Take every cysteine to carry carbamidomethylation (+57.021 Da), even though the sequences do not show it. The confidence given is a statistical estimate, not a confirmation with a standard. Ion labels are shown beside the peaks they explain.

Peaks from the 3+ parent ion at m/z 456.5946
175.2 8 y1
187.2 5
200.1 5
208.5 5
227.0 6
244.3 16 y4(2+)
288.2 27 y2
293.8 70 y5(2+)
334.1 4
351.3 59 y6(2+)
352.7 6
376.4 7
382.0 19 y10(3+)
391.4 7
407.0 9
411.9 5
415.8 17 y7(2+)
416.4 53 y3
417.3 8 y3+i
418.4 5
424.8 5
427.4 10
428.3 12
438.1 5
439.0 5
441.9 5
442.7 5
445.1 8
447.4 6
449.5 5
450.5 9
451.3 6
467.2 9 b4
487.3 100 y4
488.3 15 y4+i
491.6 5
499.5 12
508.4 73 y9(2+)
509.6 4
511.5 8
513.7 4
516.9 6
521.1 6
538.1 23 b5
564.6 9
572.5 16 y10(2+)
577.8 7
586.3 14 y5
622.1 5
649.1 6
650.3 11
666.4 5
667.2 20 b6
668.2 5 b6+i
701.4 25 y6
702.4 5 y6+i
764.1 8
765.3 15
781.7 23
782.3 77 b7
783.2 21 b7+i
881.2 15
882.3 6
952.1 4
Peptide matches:
1) (pyro)-QLKNAEDVAKLR (99%)
Molecular formula: C59H102N18O19
Cleavages seen: 10 of 11
Source protein: Small ribosomal subunit protein uS5 (rpsE, A0A2T5IP79)
Taxon: Trichococcus patagoniensis
Observed mass: 1366.762 Da
Residues the ladder does not order: Q1-L2

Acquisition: In terms of species, the sample is from Trichococcus patagoniensis. Conditions of this sample: strain: DSM 18806T; material: cells; treatment: growth at 0 °C; extract: French press lysate, in-gel tryptic digest; fraction: gel slice d. Digested with trypsin. The measurements used LTQ Orbitrap as the mass spectrometer and CID for fragmentation. Expect fragment mass errors of up to 0.5 m/z.